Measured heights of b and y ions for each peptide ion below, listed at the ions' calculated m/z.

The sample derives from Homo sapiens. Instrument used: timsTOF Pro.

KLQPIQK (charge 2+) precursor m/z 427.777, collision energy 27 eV
275.171 436 y2
370.245 999 b3
467.298 442 b4
485.308 902 y4
580.382 726 b5
613.367 557 y5
708.440 363 b6
726.451 430 y6

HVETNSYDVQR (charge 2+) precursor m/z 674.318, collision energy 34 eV
237.135 275 b2
303.178 141 y2
366.177 271 b3
402.246 315 y3
467.225 180 b4
517.273 492 y4
581.268 116 b5
668.300 204 b6
680.336 285 y5
767.368 396 y6
831.363 133 b7
881.411 293 y7
946.390 330 b8
982.459 651 y8
1045.458 177 b9
1111.501 999 y9
1173.517 26 b10
1210.570 423 y10

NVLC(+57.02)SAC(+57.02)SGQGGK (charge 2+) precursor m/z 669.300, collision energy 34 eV
214.119 821 b2
327.203 542 b3
389.214 396 y4
446.236 999 y5
487.233 644 b4
533.268 446 y6
645.302 751 b6
693.298 918 y7
764.336 390 y8
851.368 882 y9
1011.398 710 y10
1124.482 431 y11

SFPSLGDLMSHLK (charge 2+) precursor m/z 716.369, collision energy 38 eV
397.256 804 y3
484.288 983 y4
615.328 641 y5
728.412 512 y6
843.439 162 y7
900.461 999 y8
1013.545 406 y9
1100.577 512 y10
1197.630 382 y11

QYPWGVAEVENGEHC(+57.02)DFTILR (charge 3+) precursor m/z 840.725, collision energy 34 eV
288.203 833 y2
292.129 858 b2
389.182 858 b3
595.785 982 y9 2+
624.296 999 y10 2+
632.283 866 b5
731.351 649 b6
745.838 982 y12 2+
764.430 425 y6
795.372 766 y13 2+
798.857 425 b14 2+
802.388 616 b7
895.412 874 y15 2+
924.461 616 y7
944.947 716 y16 2+
973.457 533 y17 2+
1066.497 807 y18 2+
1115.023 924 y19 2+
1589.738 416 y13

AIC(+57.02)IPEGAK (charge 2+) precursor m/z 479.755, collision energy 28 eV
275.171 704 y3
404.214 647 y4
501.267 999 y5
614.351 605 y6
774.381 647 y7
812.397 352 b8

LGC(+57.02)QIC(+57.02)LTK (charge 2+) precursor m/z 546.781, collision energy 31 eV
331.143 301 b3
361.245 160 y3
459.202 230 b4
521.275 999 y4
572.286 455 b5
634.359 759 y5
762.418 248 y6
845.401 310 b7
922.448 201 y7
946.448 263 b8
979.470 550 y8

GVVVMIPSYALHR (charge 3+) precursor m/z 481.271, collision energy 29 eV
256.166 223 b3
422.227 295 y7 2+
425.262 267 y3
478.769 366 y8 2+
496.299 299 y4
599.359 314 b6
659.362 509 y5
746.394 299 y6
843.447 999 y7
956.531 231 y8

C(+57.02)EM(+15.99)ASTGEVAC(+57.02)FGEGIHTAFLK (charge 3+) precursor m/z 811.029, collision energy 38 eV
290.081 673 b2
437.116 458 b3
443.761 756 y8 2+
508.153 524 b4
579.350 844 y5
595.185 298 b5
610.327 579 y11 2+
690.342 673 y12 2+
696.233 353 b6
716.409 414 y6
725.861 502 y13 2+
753.254 149 b7
775.395 999 y14 2+
829.493 381 y7
868.427 568 y16 2+
882.297 276 b8
886.515 270 y8
962.467 480 y18 2+
981.365 320 b9
997.986 574 y19 2+
1071.503 502 y20 2+
1072.579 364 y10
1219.647 441 y11
1379.678 375 y12
1450.715 50 y13